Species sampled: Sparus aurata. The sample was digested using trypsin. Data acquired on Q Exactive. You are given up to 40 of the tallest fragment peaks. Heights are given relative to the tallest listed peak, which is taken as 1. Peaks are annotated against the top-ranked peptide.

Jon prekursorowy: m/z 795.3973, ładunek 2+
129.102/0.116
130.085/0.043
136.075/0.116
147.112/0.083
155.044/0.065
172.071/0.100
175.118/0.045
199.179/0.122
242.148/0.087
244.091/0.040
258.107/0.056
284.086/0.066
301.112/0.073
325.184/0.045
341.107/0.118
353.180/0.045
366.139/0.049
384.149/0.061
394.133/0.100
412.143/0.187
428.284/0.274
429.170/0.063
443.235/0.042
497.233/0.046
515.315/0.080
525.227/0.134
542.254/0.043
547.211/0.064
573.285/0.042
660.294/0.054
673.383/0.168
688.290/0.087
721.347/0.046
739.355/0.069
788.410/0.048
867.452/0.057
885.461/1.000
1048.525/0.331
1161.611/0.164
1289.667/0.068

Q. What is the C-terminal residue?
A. Lysine, written K.

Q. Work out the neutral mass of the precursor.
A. 1588.780 Da, found by subtracting 1.00728 from the m/z and multiplying the difference by 2.

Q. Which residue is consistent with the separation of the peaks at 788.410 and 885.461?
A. The step is 97.051; proline (P) has residue mass 97.053 and matches it.

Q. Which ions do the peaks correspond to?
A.
129.10: y1-H2O
130.09: y1-NH3
136.08: imm Y
147.11: y1
155.04: b2-NH3
172.07: b2
242.15: GAL internal
244.09: NE internal
258.11: EGA internal
284.09: b3-NH3
301.11: b3
341.11: b4-NH3
412.14: b5-NH3
428.28: y4
429.17: b5
443.24: y9++
515.32: y5
525.23: b6-NH3
542.25: b6
673.38: y7
688.29: b7-NH3
788.41: y8
867.45: y9-H2O
885.46: y9
1048.53: y10
1161.61: y11
1289.67: y13

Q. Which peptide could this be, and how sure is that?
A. GNEGALYPDGTSPALK - very high

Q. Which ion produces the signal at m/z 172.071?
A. It is b2 at m/z 172.071: the first 2 residues (GN), charge 1+.